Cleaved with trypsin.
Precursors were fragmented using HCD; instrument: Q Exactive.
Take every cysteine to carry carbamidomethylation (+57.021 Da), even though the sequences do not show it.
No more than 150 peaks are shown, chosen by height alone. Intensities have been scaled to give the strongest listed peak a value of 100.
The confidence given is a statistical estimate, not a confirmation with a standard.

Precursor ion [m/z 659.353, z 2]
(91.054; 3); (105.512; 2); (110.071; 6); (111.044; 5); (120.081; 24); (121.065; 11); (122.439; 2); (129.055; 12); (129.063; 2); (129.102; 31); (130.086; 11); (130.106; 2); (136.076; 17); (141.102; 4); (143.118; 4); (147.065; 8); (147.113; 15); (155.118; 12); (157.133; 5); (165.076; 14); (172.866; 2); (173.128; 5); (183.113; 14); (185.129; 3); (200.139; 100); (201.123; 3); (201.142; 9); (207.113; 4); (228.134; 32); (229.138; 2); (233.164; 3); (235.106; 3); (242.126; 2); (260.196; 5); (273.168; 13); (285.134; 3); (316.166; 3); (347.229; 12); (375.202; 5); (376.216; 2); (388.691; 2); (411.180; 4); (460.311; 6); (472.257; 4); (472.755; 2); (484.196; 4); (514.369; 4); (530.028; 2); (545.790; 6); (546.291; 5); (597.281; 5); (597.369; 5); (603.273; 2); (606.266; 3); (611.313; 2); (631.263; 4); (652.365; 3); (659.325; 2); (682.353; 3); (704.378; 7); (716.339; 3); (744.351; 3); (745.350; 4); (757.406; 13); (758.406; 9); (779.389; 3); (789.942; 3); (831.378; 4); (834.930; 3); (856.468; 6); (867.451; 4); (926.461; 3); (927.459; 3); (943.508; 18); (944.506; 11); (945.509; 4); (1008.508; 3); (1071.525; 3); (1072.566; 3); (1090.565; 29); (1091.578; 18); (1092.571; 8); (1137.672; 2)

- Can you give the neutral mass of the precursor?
  1316.691 Da, calculated as (m/z − 1.00728) × 2.

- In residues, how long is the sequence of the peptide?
  Length: 11 residues.

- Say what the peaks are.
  [(147.113, "y1 +K"), (260.196, "y2 +L"), (347.229, "y3 +S"), (460.311, "y4 +I"), (597.369, "y5 +H"), (757.406, "y6 +C"), (856.468, "y7 +V"), (943.508, "y8 +S"), (472.257, "y8 2+"), (1090.565, "y9 +F"), (545.790, "y9 2+"), (228.134, "b2 +NI"), (375.202, "b3 +F"), (129.102, "y1-H2O"), (130.086, "y1-NH3"), (926.461, "y8-NH3"), (1072.566, "y9-H2O"), (200.139, "a2"), (173.128, "internal-IS-CO"), (183.113, "internal-IS-H2O"), (201.123, "internal-IS"), (207.113, "internal-FS-CO"), (235.106, "internal-FS"), (411.180, "internal-CHI"), (484.196, "internal-SVCH"), (110.071, "H immonium"), (120.081, "F immonium"), (130.106, "y1-H2O isotope"), (201.142, "a2 isotope"), (229.138, "b2 isotope"), (472.755, "y8 2+ isotope"), (546.291, "y9 2+ isotope"), (758.406, "y6 isotope"), (927.459, "y8-NH3 isotope"), (944.506, "y8 isotope"), (945.509, "y8 2nd isotope"), (1091.578, "y9 isotope")]

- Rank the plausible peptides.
  NIFSVCHISLK, 99%

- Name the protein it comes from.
  Uncharacterized GPI-anchored protein At1g61900 (At1g61900, Q8GUI4, Arabidopsis thaliana), residues 327 to 337; the same sequence is also encoded elsewhere (other genes: 3).

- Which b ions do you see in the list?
  b2 and b3.

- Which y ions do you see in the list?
  y1, y2, y3, y4, y5, y6, y7, y8 and y9.